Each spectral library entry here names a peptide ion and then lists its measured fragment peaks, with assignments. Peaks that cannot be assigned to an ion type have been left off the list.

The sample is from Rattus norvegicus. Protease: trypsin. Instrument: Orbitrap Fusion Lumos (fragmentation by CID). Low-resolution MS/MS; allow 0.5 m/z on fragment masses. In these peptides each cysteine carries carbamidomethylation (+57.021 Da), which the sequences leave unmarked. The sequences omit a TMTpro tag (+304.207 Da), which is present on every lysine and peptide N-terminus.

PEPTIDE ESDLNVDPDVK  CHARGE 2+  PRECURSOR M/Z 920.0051
451.32 (1820) (y1)
550.40 (2651) (y2)
636.39 (2393) (b3)
762.47 (9434) (y4)
763.54 (1831) (y4 isotope)
863.53 (1195) (b5)
877.64 (2035) (y5)
878.61 (850) (y5 isotope)
911.23 (3755) (p-H2O^2)
962.60 (1392) (b6)
1077.54 (10000) (b7)
1078.55 (2910) (b7 isotope)
1203.68 (1098) (y8)
1289.65 (1974) (b9)
1388.70 (1052) (b10)
Probability correct: 98%